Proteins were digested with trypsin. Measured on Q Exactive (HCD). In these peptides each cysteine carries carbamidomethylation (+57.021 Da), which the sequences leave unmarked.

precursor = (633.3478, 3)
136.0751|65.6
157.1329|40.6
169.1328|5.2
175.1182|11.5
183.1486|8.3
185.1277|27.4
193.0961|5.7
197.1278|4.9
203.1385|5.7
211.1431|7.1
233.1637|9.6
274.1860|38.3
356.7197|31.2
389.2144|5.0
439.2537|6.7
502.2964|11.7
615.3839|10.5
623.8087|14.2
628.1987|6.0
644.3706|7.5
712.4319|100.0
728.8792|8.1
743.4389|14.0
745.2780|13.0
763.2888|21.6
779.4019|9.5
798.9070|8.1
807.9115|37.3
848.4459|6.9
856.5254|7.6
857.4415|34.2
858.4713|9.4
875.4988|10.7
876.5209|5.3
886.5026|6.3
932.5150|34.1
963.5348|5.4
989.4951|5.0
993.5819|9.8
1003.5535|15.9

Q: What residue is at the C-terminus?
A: Arginine, written R.

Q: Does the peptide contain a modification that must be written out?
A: No, nothing to report.

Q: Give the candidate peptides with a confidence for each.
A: AIVGTGDYQHIVEVLQR
How sure: high
Alternatives: -

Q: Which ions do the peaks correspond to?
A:
136.0751,immonium Y
157.1329,a2
175.1182,y1
185.1277,b2
644.3706,y5
728.8792,y12 2+
743.4389,y6
779.4019,y13 2+
798.9070,y14-H2O 2+
807.9115,y14 2+
848.4459,y15-H2O 2+
856.5254,y7
857.4415,y15 2+
993.5819,y8

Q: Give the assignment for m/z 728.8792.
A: For m/z 728.8792, the assignment is y12 2+: the last 12 residues (GDYQHIVEVLQR), charge 2+.